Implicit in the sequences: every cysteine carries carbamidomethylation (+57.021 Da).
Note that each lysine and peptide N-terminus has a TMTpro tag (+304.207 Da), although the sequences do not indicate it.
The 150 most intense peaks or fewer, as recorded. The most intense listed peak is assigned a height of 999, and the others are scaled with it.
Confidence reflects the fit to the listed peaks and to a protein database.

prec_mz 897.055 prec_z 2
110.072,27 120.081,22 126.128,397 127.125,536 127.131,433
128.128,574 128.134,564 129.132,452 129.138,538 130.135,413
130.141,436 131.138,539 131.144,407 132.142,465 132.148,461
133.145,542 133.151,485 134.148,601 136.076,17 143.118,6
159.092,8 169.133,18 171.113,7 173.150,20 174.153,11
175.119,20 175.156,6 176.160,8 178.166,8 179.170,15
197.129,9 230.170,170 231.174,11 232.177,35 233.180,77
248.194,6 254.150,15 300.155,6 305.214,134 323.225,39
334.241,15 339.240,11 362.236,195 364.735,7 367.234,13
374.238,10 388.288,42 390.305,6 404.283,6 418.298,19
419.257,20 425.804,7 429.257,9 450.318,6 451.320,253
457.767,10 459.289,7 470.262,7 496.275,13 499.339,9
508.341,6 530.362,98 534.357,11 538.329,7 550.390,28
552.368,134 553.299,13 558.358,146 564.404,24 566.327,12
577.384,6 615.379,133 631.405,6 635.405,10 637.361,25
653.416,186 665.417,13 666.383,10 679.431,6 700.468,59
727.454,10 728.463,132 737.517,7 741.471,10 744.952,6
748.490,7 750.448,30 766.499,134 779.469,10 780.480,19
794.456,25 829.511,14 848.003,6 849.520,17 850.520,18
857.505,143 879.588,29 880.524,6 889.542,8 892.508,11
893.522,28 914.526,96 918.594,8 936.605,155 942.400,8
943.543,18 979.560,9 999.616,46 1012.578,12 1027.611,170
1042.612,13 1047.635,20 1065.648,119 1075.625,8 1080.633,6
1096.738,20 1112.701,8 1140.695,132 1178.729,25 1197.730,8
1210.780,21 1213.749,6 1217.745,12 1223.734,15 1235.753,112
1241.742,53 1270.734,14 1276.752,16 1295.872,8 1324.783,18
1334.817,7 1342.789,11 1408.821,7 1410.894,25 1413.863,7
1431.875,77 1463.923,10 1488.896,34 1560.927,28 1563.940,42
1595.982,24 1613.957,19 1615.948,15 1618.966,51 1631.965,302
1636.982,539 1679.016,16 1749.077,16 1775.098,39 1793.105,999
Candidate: GPVGIEGLLTTK (firm)
Modifications: only the fixed ones; Theoretical neutral mass: 1792.0955 Da; Explained intensity: 83%; Cleavages seen: 11 of 11; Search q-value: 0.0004; Stretches of unproven order: none
Ion assignments: p = 1793.105 | reporter = 134.148 | reporter = 128.128 | reporter = 128.134 | reporter = 133.145 | reporter = 131.138 | reporter = 129.138 | reporter = 127.125 | reporter = 133.151 | reporter = 132.142 | reporter = 132.148 | reporter = 129.132 | reporter = 130.141 | reporter = 127.131 | reporter = 130.135 | reporter = 131.144 | reporter = 126.128 | y1 = 451.320 | b1 = 362.236 | y3 = 653.416 | b8 = 1027.611 | y6 = 936.605 | b3 = 558.358 | b6 = 857.505 | y4 = 766.499 | tag ion = 305.214 | y2 = 552.368 | b4 = 615.379 | b5 = 728.463 | b9 = 1140.695 | y7 = 1065.648 | y9 = 1235.753 | a3 = 530.362 | b7 = 914.526 | y11 = 1431.875 | a5 = 700.468 | b10 = 1241.742 | a8 = 999.616 | y5 = 879.588 | y8 = 1178.729 | y7-H2O = 1047.635 | b11-H2O = 1324.783 | internal PV-CO = 169.133 | a1 = 334.241 | internal PVG = 254.150 | b10-H2O = 1223.734 | a6 = 829.511 | internal PVGIEG = 553.299 | internal PVGI = 367.234 | internal PVGIE = 496.275 | y9-H2O = 1217.745 | y2-H2O = 534.357 | b11 = 1342.789 | y3-H2O = 635.405 | internal PV = 197.129 | a9 = 1112.701 | y6-H2O = 918.594 | b2 = 459.289 | internal GI = 171.113 | y4-H2O = 748.490 | y10 = 1334.817 | y11-H2O = 1413.863 | internal GIE = 300.155 | internal GI-CO = 143.118 | a10 = 1213.749

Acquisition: Sample: Python bivittatus. For digestion, trypsin was used. The data come from Q Exactive HF-X. Charge deconvolution was applied to those fragments whose charge was readable.